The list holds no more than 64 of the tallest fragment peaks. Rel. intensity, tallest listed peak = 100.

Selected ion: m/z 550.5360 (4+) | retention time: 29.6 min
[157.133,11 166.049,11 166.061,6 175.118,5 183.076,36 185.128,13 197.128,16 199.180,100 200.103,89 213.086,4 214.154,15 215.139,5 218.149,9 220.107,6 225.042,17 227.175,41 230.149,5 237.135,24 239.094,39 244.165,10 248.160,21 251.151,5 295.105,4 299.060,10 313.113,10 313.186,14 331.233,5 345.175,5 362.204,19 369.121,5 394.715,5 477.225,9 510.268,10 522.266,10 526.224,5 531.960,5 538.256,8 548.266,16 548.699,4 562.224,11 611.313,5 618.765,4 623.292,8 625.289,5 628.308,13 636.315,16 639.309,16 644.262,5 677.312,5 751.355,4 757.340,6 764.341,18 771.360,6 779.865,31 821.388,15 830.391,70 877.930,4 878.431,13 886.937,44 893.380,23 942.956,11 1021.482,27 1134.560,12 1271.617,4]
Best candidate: ILAQITGTEHLKESEADNTK at M+1
Certainty: good
Runners-up: none close
Explained intensity: 66%; Protein: PDZ and LIM domain protein 5 (PDLIM5, Q96HC4); Neutral mass: 2198.115 Da (M+1 peak)
Ions assigned:
internal LA-CO	157.13
internal LA	185.13
internal IT-H2O	197.13
a2	199.18
internal AQ	200.10
internal IT	215.14
b2	227.18
y2-H2O	230.15
y2	248.16
internal HL	251.15
internal LAQ	313.19
y3-NH3	345.18
y3	362.20
y4	477.23
y5	548.27
y11(2+)	636.32
y6	677.31
y13(2+)	751.36
y7	764.34
y14-NH3(2+)	771.36
y14(2+)	779.87
y15-H2O(2+)	821.39
y15(2+)	830.39
y16-H2O(2+)	877.93
y16-NH3(2+)	878.43
y16(2+)	886.94
y8	893.38
y9	1021.48
y10	1134.56
y11	1271.62

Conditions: Organism(s): Homo sapiens. Recorded for this sample: clinical group: rheumatoid arthritis; material: CD8+ T cells; method: LC-MS/MS Q Exactive. Proteins were digested with trypsin. Precursors were fragmented using HCD.